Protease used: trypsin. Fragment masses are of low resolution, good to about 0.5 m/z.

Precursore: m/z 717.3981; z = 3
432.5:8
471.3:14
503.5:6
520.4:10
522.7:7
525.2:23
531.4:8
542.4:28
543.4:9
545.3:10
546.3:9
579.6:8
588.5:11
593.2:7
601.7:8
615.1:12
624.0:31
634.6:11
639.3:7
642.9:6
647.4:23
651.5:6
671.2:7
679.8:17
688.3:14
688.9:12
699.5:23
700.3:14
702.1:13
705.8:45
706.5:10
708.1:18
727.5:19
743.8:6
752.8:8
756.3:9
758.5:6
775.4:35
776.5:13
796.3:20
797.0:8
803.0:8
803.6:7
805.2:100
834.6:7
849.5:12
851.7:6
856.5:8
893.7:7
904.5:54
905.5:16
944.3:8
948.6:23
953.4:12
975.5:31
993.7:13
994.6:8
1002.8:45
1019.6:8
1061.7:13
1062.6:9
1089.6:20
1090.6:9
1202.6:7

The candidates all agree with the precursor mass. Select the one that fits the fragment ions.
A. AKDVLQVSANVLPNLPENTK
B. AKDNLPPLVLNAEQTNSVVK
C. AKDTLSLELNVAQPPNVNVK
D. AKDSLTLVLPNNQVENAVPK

Answer: B

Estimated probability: 99%
Fragment annotation: 531.4 (b(10)++), 542.4 (b(5)), 543.4 (b(5) M+1), 545.3 (y(10)++), 588.5 (b(11)++), 601.7 (y(11)++), 624.0 (b(12)++), 639.3 (b(6)), 647.4 (y(6)), 651.5 (y(12)++), 708.1 (y(13)++), 752.8 (b(14)++), 756.3 (y(14)++), 758.5 (y(7)-NH3), 775.4 (y(7)), 776.5 (y(7) M+1), 803.0 (b(15)++), 805.2 (y(15)++), 849.5 (b(8)), 904.5 (y(8)), 905.5 (y(8) M+1), 948.6 (b(9)), 975.5 (y(9)), 993.7 (b(19)-H2O++), 1002.8 (b(19)++), 1061.7 (b(10)), 1062.6 (b(10) M+1), 1089.6 (y(10)), 1090.6 (y(10) M+1), 1202.6 (y(11))